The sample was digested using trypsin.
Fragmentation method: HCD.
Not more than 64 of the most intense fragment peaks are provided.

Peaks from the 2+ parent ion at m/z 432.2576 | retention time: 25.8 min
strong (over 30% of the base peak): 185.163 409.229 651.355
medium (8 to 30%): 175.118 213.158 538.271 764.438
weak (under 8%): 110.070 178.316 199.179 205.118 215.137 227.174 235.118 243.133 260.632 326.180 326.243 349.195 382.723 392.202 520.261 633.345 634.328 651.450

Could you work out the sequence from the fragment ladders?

The 2+ precursor at m/z 432.2576 corresponds to a neutral mass of 862.501 Da.

y-ion series, C-terminus onward, starting at 19.018 (water plus a proton):
y1 175.118: +156.100 = R
y3 409.229: +234.111 = a gap that may be A + Y, or F + S, or H + P (this step gives no order)
y4 538.271: +129.042 = E
y5 651.355: +113.084 = L/I
y6 764.438: +113.083 = L/I
From the end of the y ladder to the whole peptide (MH+): 99.07 = V

b series, N-terminal end first, starting from the mass of a proton (1.007):
b2 213.158: +212.151 = a gap that may be L/I + V (this step gives no order)
b3 326.243: +113.085 = L/I

From these steps alone: VLLE<gap 234.111>R. L = Leu or Ile.

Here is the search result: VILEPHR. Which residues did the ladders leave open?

PH accounts for the 234.111 gap (calc. 234.112).
Its calculated mass is 862.502 Da, and the precursor gives 862.501.

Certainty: firm, 99%
Peak annotations: Imm-H at 110.07; y1 at 175.12; a2 at 185.16; int IL-CO at 199.18; b2 at 213.16; int LE-CO at 215.14; int IL at 227.17; int PH at 235.12; int LE at 243.13; y4-H2O 2+ at 260.63; y5 2+ at 326.18; b3 at 326.24; y6 2+ at 382.72; y3-NH3 at 392.20; y3 at 409.23; y4-H2O at 520.26; y4 at 538.27; y5-H2O at 633.35; y5-NH3 at 634.33; y5 at 651.36; y6 at 764.44